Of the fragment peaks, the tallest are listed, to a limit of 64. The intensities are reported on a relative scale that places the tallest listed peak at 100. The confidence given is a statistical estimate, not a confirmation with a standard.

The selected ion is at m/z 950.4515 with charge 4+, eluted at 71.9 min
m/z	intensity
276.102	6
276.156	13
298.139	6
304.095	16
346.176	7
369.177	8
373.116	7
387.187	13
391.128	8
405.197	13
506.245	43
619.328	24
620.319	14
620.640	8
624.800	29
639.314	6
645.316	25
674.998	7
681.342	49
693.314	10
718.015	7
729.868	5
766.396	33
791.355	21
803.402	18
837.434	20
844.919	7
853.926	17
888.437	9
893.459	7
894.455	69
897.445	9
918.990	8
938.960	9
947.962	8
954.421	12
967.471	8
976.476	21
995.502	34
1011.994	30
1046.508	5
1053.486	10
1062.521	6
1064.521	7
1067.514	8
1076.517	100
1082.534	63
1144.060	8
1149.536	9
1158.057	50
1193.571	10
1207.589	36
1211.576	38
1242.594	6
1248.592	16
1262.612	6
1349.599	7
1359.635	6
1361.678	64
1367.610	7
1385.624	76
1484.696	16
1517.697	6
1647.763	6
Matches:
1. VPTSHTRNPEEIPFTSTGAEYVC(pam)ESTGAFLTEEK (fairly confident)
Modified residues: propionamide on C23 | Bonds covered: 23 of 33 | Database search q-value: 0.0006 | Protein: Glyceraldehyde-3-phosphate dehydrogenase (GAP, D7FSU9) | Residues: 115-148 | Observed mass: 3797.777 Da | Order taken from the database: V1-N8, P9-E11, E33-K34
Labelled peaks: 276.102 [C(pam)E-CO internal], 276.156 [y2], 304.095 [C(pam)E internal], 346.176 [PFT internal], 373.116 [C(pam)ES-H2O internal], 387.187 [y3-H2O], 391.128 [C(pam)ES internal], 405.197 [y3], 506.245 [y4], 619.328 [y5], 624.800 [b11^2], 674.998 [b19^3], 681.342 [b12^2], 693.314 [y12^2], 718.015 [b20^3], 729.868 [b13^2], 766.396 [y6], 803.402 [b14^2], 837.434 [y7], 844.919 [b15-H2O^2], 853.926 [b15^2], 888.437 [b16-H2O^2], 893.459 [b8], 894.455 [y8], 897.445 [b16^2], 938.960 [b17-H2O^2], 947.962 [b17^2], 967.471 [b18-H2O^2], 976.476 [b18^2], 995.502 [y9], 1011.994 [b19^2], 1064.521 [y10-H2O], 1067.514 [b20-H2O^2], 1076.517 [b20^2], 1082.534 [y10], 1149.536 [b21-NH3^2], 1158.057 [b21^2], 1193.571 [y11-H2O], 1207.589 [b22^2], 1211.576 [y11], 1248.592 [b11], 1361.678 [b12], 1367.610 [y12-H2O], 1385.624 [y12], 1484.696 [y13], 1647.763 [y14]

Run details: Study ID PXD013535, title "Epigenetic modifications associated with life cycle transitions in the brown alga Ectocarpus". Biological source: Ectocarpus siliculosus. Enzyme used for proteolysis: trypsin. The instrument was Q Exactive HF-X, and the fragmentation method was HCD.